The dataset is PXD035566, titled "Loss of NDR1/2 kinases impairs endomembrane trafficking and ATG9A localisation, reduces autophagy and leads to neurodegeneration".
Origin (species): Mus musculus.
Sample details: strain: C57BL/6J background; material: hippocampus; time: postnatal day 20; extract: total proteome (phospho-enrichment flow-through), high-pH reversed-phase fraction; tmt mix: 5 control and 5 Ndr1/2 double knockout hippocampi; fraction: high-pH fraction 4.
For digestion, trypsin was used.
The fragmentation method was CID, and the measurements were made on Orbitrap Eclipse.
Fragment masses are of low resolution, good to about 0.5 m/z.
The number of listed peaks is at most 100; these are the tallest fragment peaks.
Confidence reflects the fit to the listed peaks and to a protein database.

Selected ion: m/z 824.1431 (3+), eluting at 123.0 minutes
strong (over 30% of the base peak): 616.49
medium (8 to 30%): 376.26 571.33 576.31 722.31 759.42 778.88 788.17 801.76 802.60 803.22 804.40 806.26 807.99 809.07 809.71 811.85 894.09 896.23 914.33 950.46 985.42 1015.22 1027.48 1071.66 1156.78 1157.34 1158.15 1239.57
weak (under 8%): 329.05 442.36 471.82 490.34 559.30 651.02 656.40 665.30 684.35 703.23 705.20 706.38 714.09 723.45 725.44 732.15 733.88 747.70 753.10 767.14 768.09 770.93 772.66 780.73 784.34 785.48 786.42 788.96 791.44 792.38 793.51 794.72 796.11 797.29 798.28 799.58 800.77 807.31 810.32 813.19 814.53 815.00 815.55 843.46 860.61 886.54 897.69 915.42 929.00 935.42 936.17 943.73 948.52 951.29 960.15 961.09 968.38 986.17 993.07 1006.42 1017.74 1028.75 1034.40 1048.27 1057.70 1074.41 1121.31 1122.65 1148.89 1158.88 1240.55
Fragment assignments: {"376.26": "y1", "576.31": "y3", "616.49": "y9²⁺", "722.31": "y11²⁺", "778.88": "y12²⁺", "894.09": "y14²⁺", "950.46": "y15²⁺", "1015.22": "y16²⁺", "1071.66": "y17²⁺", "329.05": "b1", "442.36": "b2", "571.33": "b3", "684.35": "b4", "785.48": "b5", "914.33": "b6", "1027.48": "b7", "1239.57": "b9", "915.42": "b6 13C", "1240.55": "b9 13C"}
Candidates:
1. (+229.16)-VLEITELPDGITRVEAEK(+229.16), secure, 99%
Modifications: a TMT 6/10/11-plex tag on the N-terminus and a TMT 6/10/11-plex tag on K18 | Theoretical neutral mass: 2469.4096 Da | Mass error: -0.9 ppm | Intensity explained: 38% | Cleavages seen: 10 of 17 | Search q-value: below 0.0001 | Source protein: R3H domain containing 1 (R3hdm1, E9Q9Q2) | Taxon: Mus musculus | Measured neutral mass: 2469.407 Da | Residues the ladder does not order: P8-D9, G10-E15, A16-E17